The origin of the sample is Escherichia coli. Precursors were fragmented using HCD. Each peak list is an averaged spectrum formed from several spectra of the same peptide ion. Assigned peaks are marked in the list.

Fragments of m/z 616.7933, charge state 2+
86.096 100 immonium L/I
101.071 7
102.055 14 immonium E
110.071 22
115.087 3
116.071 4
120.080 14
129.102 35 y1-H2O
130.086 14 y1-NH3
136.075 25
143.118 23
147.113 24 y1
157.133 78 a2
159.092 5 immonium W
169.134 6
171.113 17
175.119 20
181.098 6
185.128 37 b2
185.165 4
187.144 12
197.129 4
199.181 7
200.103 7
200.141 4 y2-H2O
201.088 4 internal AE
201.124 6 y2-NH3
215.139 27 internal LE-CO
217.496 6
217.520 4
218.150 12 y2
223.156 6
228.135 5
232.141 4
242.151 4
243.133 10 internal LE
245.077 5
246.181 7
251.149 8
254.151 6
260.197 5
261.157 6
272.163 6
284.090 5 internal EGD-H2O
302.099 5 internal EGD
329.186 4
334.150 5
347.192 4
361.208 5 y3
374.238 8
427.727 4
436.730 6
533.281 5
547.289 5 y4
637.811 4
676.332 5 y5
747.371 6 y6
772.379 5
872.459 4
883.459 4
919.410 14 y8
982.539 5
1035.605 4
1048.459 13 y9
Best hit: ALEGDAEWE(me)AK
ID confidence: 55%
Other candidates: ALEGDAE(me)WEAK, 45%
The doubt is over which residue is modified.